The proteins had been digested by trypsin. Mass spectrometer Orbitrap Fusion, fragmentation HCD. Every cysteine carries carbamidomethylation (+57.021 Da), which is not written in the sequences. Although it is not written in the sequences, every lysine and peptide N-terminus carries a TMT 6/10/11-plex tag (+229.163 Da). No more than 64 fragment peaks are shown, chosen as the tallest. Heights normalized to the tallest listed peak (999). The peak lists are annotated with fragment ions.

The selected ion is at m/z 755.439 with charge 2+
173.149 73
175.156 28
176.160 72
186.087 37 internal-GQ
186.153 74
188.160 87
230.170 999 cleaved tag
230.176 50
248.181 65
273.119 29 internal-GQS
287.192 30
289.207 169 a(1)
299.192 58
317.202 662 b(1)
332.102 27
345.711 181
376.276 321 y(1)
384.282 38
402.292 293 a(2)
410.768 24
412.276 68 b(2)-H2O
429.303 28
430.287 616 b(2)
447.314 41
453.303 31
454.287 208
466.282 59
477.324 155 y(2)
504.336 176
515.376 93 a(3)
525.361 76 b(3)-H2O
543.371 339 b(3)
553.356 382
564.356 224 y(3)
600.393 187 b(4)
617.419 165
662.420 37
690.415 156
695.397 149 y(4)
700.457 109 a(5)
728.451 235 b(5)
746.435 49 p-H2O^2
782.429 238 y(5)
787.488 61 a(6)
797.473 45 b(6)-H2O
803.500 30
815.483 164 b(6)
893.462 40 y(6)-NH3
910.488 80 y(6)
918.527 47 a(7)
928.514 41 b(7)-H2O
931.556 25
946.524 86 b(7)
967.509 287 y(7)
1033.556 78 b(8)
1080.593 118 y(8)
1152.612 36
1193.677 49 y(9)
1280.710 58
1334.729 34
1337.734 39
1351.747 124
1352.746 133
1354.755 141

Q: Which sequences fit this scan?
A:
* SLLGQSMSTK (0.99)

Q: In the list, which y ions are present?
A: y1, y2, y3, y4, y5, y6, y7, y8 and y9.

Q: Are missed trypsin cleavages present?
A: Count: 0.

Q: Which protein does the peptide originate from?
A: Trafficking protein particle complex subunit 9 (Trappc9, E9PU02), residues 550 to 559.

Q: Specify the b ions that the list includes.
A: b1, b2, b3, b4, b5, b6, b7 and b8.